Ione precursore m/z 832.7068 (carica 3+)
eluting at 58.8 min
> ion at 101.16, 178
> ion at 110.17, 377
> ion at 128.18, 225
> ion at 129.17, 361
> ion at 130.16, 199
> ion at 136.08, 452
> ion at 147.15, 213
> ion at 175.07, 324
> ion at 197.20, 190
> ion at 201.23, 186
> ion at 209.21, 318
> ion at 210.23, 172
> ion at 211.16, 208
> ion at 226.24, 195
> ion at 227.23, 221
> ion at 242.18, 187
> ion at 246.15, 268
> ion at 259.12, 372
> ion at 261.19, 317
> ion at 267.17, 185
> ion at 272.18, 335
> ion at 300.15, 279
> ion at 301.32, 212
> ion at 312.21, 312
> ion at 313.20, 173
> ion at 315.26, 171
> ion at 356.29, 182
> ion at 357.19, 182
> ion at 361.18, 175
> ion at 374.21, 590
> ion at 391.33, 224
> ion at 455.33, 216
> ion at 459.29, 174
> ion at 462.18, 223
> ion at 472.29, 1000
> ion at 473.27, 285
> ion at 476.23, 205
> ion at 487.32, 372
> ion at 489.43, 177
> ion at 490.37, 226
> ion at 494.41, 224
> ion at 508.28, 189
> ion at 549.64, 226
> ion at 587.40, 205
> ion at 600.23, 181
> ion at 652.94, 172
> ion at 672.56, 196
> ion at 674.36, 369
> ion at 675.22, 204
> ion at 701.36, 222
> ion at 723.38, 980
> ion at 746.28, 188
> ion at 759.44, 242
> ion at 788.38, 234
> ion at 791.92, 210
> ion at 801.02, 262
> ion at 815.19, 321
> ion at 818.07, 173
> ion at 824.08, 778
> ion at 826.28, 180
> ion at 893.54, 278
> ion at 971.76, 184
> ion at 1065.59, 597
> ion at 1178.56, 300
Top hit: [+26.0157]-LM[+15.9949]ATHYQQTNLDSYNSDPNNK (prob. 0.80) or another sequence or form (prob. 0.20)
Observed mass: 2495.099 Da
What each peak is:
- 472.29: y4
- 136.08: imm. Y
- 110.17: imm. H
- 259.12: a2
- 674.36: y6
- 129.17: y1-H2O
- 261.19: y2
- 473.27: y4 isotope
- 759.44: b6
- 788.38: y7
- 147.15: y1
- 587.40: y5
- 476.23: y8^2+
- 675.22: y6 isotope
- 672.56: b11^2+
- 508.28: b8^2+
- 357.19: y3-H2O
- 459.29: b4

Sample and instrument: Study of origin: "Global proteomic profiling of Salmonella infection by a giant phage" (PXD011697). Experimental condition: organism: Salmonella enterica serovar Typhimurium; material: cells; medium: M9CA medium with glucose. Digested with trypsin. Instrument of acquisition: Orbitrap Fusion Lumos. Fragment m/z values are accurate only to about 0.5.